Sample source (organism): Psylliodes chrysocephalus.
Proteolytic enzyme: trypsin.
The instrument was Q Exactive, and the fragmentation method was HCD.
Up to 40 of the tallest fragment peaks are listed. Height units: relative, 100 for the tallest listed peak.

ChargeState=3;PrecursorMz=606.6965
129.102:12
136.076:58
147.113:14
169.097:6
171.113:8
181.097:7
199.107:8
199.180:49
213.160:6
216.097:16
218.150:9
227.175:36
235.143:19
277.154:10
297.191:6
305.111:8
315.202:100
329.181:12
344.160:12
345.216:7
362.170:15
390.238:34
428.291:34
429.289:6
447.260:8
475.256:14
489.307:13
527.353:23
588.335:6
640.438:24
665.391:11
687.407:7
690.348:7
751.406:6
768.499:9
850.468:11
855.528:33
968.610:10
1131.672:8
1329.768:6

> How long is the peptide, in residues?
16 amino acid residues.

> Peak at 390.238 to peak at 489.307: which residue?
Observed difference: 99.069. Matching residue: valine (V). Residue mass: 99.068.

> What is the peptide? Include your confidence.
LLYVPTYISQLVLPAK - firm

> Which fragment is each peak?
y3+ (315.202), imm. Y (136.076), a2+ (199.180), b2+ (227.175), b3+ (390.238), y4+ (428.291), y8+ (855.528), y6+ (640.438), y5+ (527.353), int. SQ (216.097), int. PTY (362.170), y1+ (147.113), int. PTYI (475.256), b4+ (489.307), int. PTY-H2O (344.160), y1-H2O+ (129.102), int. ISQ (329.181), b7+ (850.468), y12++ (665.391), int. LY (277.154), y9+ (968.610), y2+ (218.150), y7+ (768.499), y10+ (1131.672), int. PT-CO (171.113), int. PT (199.107), int. PTYISQ (690.348), b6+ (687.407), int. PT-H2O (181.097), int. LV (213.160), int. PA (169.097), y12+ (1329.768), y3-H2O+ (297.191)